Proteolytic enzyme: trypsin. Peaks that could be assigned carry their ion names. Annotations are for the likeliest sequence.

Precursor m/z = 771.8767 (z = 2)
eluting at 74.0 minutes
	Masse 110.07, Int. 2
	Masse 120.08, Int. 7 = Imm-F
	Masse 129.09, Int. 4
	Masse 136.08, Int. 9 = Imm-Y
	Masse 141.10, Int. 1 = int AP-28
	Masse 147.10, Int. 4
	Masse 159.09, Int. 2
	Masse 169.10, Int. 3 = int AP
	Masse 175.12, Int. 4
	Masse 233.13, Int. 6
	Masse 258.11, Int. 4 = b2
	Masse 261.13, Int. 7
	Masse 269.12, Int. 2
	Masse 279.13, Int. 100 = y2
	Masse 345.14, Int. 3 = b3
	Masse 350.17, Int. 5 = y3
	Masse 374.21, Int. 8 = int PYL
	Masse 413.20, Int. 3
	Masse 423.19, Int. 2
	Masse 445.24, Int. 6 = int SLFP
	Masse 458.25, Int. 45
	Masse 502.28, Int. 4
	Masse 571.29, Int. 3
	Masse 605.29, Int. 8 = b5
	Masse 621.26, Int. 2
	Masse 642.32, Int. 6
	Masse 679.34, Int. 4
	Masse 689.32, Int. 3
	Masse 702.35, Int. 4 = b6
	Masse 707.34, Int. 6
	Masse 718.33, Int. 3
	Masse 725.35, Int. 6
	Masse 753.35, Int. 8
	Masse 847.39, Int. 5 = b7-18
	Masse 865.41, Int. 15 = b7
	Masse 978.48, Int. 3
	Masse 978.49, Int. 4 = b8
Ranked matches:
#1 QESLFPYLAGSAPY: 0.99
Modifications: none | Matched intensity: 58% | Bonds covered: 8 of 13 | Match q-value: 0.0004 | Precursor neutral mass: 1541.739 Da | Specificity: one end was not made by the enzyme